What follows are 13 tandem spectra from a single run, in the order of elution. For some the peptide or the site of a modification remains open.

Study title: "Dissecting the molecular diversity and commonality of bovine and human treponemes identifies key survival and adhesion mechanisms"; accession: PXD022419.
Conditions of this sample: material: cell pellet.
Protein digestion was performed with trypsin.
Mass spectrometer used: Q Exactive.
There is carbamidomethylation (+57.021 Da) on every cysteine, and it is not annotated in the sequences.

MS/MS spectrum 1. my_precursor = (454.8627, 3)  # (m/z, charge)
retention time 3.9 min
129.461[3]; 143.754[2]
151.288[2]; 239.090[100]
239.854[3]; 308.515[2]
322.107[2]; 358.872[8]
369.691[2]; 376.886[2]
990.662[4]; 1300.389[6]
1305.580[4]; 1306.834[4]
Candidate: none found

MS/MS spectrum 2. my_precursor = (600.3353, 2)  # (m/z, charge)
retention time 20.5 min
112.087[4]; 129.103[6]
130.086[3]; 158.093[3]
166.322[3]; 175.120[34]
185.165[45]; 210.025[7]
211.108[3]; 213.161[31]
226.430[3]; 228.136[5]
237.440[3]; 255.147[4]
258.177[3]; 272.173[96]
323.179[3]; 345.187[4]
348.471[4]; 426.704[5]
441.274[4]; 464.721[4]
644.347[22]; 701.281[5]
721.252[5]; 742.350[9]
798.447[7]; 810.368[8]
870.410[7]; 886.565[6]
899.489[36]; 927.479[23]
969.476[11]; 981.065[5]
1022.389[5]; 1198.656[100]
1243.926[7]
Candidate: no peptide assigned

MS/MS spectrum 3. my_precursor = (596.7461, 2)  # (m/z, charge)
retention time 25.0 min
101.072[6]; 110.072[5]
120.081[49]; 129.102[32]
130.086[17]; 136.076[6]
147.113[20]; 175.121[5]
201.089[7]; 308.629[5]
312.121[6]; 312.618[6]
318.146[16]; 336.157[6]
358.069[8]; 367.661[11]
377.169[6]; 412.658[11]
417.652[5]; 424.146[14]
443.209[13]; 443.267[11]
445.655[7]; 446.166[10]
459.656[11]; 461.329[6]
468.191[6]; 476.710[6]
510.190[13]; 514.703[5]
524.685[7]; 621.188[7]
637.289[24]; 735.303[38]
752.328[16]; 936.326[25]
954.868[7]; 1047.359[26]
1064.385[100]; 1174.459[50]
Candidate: no peptide assigned

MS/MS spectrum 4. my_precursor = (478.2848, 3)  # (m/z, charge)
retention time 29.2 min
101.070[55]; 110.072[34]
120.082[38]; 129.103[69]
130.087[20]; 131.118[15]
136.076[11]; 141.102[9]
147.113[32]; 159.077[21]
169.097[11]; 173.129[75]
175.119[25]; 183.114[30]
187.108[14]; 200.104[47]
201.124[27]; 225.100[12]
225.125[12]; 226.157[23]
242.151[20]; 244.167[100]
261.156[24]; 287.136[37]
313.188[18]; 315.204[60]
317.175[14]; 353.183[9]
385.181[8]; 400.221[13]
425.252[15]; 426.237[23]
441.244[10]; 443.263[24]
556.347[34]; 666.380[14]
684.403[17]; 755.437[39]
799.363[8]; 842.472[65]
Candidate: not identified
Some peaks fit a peptide that may have been co-isolated: ISAQIQAPK/2 at m/z 478.28, with y1 147.113, b2 201.124, y2 244.167, y3 315.204, b4 400.221, y4 443.263, y5 556.347, y6 684.403, y7 755.437, y8 842.472

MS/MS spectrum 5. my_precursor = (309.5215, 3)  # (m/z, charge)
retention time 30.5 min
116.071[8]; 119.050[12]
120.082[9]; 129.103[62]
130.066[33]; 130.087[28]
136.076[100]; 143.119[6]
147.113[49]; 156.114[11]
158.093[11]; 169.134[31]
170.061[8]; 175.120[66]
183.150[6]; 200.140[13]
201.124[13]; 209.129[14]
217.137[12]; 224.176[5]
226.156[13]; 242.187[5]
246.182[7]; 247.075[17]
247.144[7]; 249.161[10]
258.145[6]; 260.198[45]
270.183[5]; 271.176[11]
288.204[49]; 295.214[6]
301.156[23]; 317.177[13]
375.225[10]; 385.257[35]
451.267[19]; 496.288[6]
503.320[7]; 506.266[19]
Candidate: AKLYYIR
How sure: 70%
Ion assignments: [(136.076, "imm Y"), (158.093, "y1-NH3"), (175.120, "y1"), (200.140, "b2"), (271.176, "y2-NH3"), (288.204, "y2"), (295.214, "b3-H2O"), (451.267, "y3")]

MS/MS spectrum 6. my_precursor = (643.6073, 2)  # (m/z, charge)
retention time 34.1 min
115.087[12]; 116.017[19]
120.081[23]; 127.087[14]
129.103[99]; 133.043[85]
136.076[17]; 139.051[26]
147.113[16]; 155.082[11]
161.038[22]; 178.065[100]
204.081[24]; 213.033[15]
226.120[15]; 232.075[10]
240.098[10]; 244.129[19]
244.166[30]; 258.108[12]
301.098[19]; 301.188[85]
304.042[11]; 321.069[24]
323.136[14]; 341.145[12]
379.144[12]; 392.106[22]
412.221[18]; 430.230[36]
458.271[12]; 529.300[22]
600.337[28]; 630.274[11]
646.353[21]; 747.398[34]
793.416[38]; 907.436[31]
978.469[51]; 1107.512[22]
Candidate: no peptide assigned
Some peaks fit a peptide that may have been co-isolated: CCAADDKEACFAVEGPK/3 at m/z 643.27, with y1 147.113, y2 244.166, y3 301.188, b2 321.069, b3 392.106, y4 430.230, y5 529.300, y6 600.337, y8 907.436, y9 978.469, y10 1107.512

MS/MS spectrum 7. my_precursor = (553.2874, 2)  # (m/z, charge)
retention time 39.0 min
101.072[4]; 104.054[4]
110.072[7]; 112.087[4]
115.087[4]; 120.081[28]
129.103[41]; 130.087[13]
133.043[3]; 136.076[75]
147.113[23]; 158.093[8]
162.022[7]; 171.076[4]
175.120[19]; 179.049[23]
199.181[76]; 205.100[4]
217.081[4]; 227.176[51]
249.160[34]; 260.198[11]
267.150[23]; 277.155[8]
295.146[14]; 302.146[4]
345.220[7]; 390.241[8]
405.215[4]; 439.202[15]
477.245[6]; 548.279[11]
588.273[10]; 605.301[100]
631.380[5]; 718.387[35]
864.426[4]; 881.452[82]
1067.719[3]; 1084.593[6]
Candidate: unidentified

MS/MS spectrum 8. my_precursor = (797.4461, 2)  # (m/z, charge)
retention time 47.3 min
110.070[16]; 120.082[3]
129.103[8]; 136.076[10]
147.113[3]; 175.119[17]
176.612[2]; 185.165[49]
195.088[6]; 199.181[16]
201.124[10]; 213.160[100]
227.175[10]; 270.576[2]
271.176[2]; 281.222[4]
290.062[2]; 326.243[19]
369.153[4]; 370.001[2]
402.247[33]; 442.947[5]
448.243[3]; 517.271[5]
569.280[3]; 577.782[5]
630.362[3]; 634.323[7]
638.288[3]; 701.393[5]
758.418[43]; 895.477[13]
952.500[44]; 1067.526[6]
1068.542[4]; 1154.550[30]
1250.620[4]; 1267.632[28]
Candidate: no reliable match
Some peaks fit a peptide that may have been co-isolated: VLIISDGHGAIDNLR/2 at m/z 796.94, with y1 175.119, b2 213.160, b3 326.243, y3 402.247, y4 517.271, y5 630.362, y6 701.393, y7 758.418, y8 895.477, y9 952.500, y10 1067.526, y11 1154.550, y12 1267.632

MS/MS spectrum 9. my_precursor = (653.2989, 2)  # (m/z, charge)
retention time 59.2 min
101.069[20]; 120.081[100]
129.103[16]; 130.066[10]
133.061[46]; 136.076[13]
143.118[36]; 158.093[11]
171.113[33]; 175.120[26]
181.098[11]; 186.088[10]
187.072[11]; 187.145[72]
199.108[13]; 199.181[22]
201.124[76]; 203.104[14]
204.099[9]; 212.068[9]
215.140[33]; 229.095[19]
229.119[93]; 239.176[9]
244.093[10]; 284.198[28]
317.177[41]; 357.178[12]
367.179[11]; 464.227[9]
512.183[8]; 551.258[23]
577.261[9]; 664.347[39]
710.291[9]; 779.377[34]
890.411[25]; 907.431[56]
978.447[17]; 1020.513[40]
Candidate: not identified
Some peaks fit a peptide that may have been co-isolated: GIIIQDISSAMR/2 at m/z 652.36, with b2 171.113, y1 175.120, b3 284.198, y4 464.227, y5 551.258, y6 664.347, y8 907.431, y9 1020.513

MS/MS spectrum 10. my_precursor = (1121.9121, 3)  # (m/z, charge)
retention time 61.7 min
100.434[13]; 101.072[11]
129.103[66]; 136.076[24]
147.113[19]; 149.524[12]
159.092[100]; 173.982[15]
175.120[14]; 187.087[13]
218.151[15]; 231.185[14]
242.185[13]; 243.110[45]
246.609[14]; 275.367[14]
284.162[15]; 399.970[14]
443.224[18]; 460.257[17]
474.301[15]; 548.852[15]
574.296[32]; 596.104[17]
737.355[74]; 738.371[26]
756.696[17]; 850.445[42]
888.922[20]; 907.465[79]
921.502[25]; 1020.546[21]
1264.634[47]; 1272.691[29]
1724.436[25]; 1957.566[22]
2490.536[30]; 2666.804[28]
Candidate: no confident match
Some peaks fit a peptide that may have been co-isolated: IKNTQNLSSTLAWNQQSAIDELGIYNQNAK/3 at m/z 1121.58, with y1 147.113, y2 218.151, b2 242.185, y5 574.296, y6 737.355, y7 850.445, y8 907.465, y9 1020.546

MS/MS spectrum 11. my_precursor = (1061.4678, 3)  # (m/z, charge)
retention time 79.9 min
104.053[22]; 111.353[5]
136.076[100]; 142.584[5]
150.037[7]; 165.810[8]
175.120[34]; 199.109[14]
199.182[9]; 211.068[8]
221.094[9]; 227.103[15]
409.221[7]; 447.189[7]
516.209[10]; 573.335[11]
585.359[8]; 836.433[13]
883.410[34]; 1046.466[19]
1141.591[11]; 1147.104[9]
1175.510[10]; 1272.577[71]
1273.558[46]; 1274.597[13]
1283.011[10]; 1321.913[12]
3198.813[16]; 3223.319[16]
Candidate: GYYDAAVNAYQTYLADMPEYGMQSAYAR
How sure: 90%
Ion assignments: [(104.053, "imm M"), (136.076, "imm Y"), (175.120, "y1"), (199.109, "internal-PE-CO"), (221.094, "b2"), (227.103, "internal-PE"), (409.221, "y3"), (447.189, "internal-PEYG"), (883.410, "y8"), (1046.466, "y9"), (1175.510, "y10"), (1272.577, "y11")]

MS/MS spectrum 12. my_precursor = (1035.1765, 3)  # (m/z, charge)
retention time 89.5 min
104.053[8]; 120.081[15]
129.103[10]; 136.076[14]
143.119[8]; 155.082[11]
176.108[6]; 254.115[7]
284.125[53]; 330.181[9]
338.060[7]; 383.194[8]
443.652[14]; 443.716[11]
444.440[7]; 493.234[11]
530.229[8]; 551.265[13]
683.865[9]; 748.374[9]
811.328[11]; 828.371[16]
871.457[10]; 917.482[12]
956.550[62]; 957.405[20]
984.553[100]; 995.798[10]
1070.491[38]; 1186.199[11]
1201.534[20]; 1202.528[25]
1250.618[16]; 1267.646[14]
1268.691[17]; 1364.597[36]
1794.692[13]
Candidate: no reliable match
Some peaks fit a peptide that may have been co-isolated: IREGGLSSAIPGEVAGMLYMLENYGTMSR/3 at m/z 1034.84, with y5 551.265, y7 828.371, b9 871.457, y8 957.405, b10 984.553, y9 1070.491, y10 1201.534, y11 1364.597

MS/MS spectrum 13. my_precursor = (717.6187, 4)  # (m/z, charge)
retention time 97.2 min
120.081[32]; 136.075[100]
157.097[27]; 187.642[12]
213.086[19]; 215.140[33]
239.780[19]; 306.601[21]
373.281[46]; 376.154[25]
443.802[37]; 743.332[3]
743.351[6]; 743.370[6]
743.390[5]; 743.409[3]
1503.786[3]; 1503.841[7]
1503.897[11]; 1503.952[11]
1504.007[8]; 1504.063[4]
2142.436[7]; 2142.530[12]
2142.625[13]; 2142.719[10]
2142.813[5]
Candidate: unidentified